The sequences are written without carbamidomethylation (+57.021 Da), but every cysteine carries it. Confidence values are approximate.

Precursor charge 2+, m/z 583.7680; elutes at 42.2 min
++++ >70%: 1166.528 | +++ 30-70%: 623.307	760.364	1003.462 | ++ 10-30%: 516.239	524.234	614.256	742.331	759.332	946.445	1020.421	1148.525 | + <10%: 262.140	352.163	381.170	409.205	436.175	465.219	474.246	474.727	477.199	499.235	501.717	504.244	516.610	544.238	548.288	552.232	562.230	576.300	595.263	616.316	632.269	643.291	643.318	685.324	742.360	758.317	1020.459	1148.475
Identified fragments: 262.140 (y2), 409.205 (y3), 524.234 (y4), 623.307 (y5), 760.364 (y6), 946.445 (y7), 1003.462 (y8), 544.238 (b4), 643.291 (b5), 758.317 (b6), 1020.421 (b8), 742.360 (y6-H2O), 465.219 (y7-NH3++), 501.717 (b8-H2O++), 516.239 (a4), 1166.528 (p), 352.163 (int. HVD), 381.170 (int. GWH), 477.199 (int. VDFD)
Best match: YGWHVDFDK (confident)
Modified residues: none | Elemental formula: C56H71N13O15 | Calculated monoisotopic mass: 1165.5193 Da | Share of listed intensity explained: 74% | Cleavages seen: 8 of 8 | Neutral mass: 1165.521 Da

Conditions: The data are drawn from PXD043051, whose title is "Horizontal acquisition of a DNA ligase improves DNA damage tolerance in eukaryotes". Source species: Adineta vaga. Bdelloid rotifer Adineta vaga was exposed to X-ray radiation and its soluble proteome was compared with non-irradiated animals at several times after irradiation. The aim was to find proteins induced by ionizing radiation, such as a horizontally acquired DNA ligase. Sample conditions: material: whole animal soluble protein extract. Proteins were proteolysed with trypsin. Tandem mass spectra were obtained on timsTOF Pro.